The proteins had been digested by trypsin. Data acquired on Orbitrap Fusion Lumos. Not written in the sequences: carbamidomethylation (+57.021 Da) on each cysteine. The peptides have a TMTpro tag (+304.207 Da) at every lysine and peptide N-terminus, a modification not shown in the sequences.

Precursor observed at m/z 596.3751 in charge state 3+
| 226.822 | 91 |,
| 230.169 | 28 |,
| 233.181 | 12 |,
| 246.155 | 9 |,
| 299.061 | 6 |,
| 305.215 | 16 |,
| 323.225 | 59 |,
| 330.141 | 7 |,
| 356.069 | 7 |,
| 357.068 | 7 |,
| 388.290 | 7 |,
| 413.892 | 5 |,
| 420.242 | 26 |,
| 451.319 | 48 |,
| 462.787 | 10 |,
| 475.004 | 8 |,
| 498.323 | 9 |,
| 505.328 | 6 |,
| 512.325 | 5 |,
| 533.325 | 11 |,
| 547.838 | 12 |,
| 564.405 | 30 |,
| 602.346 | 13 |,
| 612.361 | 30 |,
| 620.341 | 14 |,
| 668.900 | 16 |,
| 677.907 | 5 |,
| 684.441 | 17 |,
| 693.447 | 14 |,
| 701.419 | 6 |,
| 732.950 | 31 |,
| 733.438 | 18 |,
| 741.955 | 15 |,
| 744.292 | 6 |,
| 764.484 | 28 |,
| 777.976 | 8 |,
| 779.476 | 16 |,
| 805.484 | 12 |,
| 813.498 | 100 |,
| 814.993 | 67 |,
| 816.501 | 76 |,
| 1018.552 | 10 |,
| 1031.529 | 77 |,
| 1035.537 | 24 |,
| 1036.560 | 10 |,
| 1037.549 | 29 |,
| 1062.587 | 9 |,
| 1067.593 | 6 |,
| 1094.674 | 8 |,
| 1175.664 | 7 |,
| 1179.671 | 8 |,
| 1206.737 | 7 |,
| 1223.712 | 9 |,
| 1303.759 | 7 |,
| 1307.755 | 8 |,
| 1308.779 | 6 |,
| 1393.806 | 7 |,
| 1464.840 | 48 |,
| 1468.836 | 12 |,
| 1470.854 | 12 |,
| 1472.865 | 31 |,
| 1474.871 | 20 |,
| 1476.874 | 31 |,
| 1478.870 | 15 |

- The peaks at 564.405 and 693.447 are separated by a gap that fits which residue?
  They sit 129.042 apart, and that matches glutamate (E) (residue mass 129.043).

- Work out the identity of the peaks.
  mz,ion
451.319,y1
564.405,y2
693.447,y3
684.441,y6++
420.242,b1
533.325,b2
1094.674,b4
547.838,b4++
1223.712,b5
612.361,b5++
668.900,b6++
505.328,a2
305.215,whole tag

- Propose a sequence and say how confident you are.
  - N(deam)LKEEIK (confidence 98%)

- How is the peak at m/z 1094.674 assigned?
  m/z 1094.674: b4, the first 4 residues (NLKE), charge 1+.